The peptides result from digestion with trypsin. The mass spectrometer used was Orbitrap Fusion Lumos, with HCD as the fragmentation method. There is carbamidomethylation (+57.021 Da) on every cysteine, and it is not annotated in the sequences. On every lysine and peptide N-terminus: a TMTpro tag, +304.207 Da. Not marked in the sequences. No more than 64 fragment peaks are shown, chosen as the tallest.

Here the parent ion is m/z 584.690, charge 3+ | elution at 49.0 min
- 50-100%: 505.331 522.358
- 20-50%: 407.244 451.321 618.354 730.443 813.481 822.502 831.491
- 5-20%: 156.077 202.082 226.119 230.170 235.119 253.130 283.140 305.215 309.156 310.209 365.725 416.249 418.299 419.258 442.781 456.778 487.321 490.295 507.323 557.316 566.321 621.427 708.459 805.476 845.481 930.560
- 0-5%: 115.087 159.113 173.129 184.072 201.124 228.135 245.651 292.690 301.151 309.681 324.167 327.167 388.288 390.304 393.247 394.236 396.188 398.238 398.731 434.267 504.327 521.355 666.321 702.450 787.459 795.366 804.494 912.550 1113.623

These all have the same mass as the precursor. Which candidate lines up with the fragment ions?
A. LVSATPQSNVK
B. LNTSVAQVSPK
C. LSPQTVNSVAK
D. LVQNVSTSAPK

C
b and y ions with a match: 3 for A, 2 for B, 10 for C and 4 for D.

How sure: confident
Labelled peaks: 173.129 -> int. TV-CO, 184.072 -> int. NS-H2O, 201.124 -> int. TV, 202.082 -> int. NS, 226.119 -> int. PQ, 283.140 -> int. VNS-H2O, 301.151 -> int. VNS, 305.215 -> whole tag, 309.156 -> int. PQT-H2O, 327.167 -> int. PQT, 390.304 -> a1, 418.299 -> b1, 451.321 -> y1, 487.321 -> b2-H2O, 505.331 -> b2, 522.358 -> y2, 621.427 -> y3, 702.450 -> a4, 708.459 -> y4, 730.443 -> b4, 804.494 -> y5-H2O, 805.476 -> y5-NH3, 813.481 -> b5-H2O, 822.502 -> y5, 831.491 -> b5, 912.550 -> b6-H2O, 930.560 -> b6, 1113.623 -> b8-H2O
Likely co-fragmented peptide: NAQLNIEQDVAPH (3+, m/z 584.98): 156.077 -> y1, 253.130 -> y2, 324.167 -> y3, 490.295 -> b2, 618.354 -> b3, 666.321 -> y6, 795.366 -> y7, 845.481 -> b5